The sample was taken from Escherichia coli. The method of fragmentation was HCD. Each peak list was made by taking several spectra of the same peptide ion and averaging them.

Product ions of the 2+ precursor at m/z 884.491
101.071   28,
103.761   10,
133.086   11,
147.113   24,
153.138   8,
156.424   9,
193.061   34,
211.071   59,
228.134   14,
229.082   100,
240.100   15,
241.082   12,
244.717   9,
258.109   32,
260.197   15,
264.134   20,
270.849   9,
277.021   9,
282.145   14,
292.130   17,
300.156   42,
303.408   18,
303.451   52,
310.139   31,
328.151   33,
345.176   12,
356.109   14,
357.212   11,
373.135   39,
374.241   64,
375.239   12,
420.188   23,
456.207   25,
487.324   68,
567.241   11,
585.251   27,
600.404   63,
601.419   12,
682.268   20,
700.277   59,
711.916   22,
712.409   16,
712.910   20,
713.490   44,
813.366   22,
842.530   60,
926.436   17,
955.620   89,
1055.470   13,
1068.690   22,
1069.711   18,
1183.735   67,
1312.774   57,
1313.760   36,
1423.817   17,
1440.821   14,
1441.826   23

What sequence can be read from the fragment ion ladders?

In neutral form, the 2+ precursor at m/z 884.491 has a mass of 1766.967 Da.

For the y series, read from the C-terminus and start from water plus a proton (19.018):
y1 147.113: +128.095 = K
y2 260.197: +113.084 = L/I
y3 374.241: +114.044 = N
y4 487.324: +113.083 = L/I
y5 600.404: +113.080 = L/I
y6 713.490: +113.086 = L/I
y7 842.530: +129.040 = E
y8 955.620: +113.090 = L/I
y9 1068.690: +113.070 = L/I
y10 1183.735: +115.045 = D
y11 1312.774: +129.039 = E
y12 1440.821: +128.047 = Q
Going from the last y ion to the whole peptide (MH+): 327.15 = a stretch that the mass alone does not identify

From a start of one proton (1.007), the b ions read from the N-terminal end:
b2 229.082: +228.075 = a gap consistent with M + P, or N + N
b3 328.151: +99.069 = V
b4 456.207: +128.056 = Q
b5 585.251: +129.044 = E
b6 700.277: +115.026 = D
b7 813.366: +113.089 = L/I
b8 926.436: +113.070 = L/I
b9 1055.470: +129.034 = E

From these steps alone: <gap 228.075>VQEDLLELLLNLK. L stands for leucine or isoleucine, which have the same mass.

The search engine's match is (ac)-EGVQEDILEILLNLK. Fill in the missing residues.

(ac)-EG weighs 228.075, for the gap of 228.075.
Peptide mass: 1766.967 Da (calculated).

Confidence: very strong, 99%
Identified fragments:
ion	m/z
immonium Q	101.071
y1	147.113
b2-H2O	211.071
internal-VQ	228.134
b2	229.082
internal-QE-H2O	240.100
internal-QE	258.109
y2	260.197
a3	300.156
b3-H2O	310.139
b3	328.151
y3-NH3	357.212
internal-QED	373.135
y3	374.241
y3 13C	375.239
b4	456.207
y4	487.324
b5-H2O	567.241
b5	585.251
y5	600.404
b6-H2O	682.268
b6	700.277
y12-H2O++	711.916
y12-NH3++	712.409
y12-NH3++ 13C	712.910
y6	713.490
b7	813.366
y7	842.530
b8	926.436
y8	955.620
b9	1055.470
y9	1068.690
y9 13C	1069.711
y10	1183.735
y11	1312.774
y11 13C	1313.760
y12-NH3	1423.817
y12	1440.821
y12 13C	1441.826